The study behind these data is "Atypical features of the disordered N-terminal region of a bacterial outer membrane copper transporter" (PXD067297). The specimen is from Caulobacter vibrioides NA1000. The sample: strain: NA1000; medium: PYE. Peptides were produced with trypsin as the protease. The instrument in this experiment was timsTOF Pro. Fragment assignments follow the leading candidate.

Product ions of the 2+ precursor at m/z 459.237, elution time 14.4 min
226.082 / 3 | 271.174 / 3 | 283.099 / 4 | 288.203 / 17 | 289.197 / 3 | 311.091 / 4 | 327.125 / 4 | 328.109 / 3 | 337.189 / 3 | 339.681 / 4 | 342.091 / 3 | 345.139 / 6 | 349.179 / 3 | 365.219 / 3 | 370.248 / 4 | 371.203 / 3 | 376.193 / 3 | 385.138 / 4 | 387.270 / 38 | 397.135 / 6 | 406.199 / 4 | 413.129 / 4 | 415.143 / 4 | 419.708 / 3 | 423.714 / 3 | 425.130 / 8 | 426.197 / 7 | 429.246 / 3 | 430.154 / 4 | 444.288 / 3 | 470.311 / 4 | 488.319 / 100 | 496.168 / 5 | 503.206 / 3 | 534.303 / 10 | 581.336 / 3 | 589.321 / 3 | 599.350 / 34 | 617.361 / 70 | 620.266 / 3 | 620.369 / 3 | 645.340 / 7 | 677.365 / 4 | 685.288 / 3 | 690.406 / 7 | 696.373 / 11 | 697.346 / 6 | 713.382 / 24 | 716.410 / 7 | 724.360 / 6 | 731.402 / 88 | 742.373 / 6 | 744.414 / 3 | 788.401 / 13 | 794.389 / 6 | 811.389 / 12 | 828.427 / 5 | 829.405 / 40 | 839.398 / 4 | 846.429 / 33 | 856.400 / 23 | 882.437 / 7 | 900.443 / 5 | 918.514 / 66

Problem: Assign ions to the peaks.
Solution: 288.203 y2 +IR; 387.270 y3 +V; 488.319 y4 +T; 617.361 y5 +E; 731.402 y6 +N; 846.429 y7 +D; 423.714 y7++; 430.154 b4; 271.174 y2-NH3; 370.248 y3-NH3; 470.311 y4-H2O; 599.350 y5-H2O; 713.382 y6-H2O; 828.427 y7-H2O; 829.405 y7-NH3; 283.099 b3-H2O; 413.129 b4-NH3; 345.139 NET internal

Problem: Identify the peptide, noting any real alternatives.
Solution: ADNETVIR
How sure: 99%
Competing matches: none

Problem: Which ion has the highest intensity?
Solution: The ion at m/z 488.319 is y4, corresponding to the last 4 residues (TVIR), charge 1+.

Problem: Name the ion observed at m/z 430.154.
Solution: m/z 430.154 is assigned as b4, that is, the first 4 residues (ADNE), charge 1+.

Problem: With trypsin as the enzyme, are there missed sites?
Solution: No site was missed.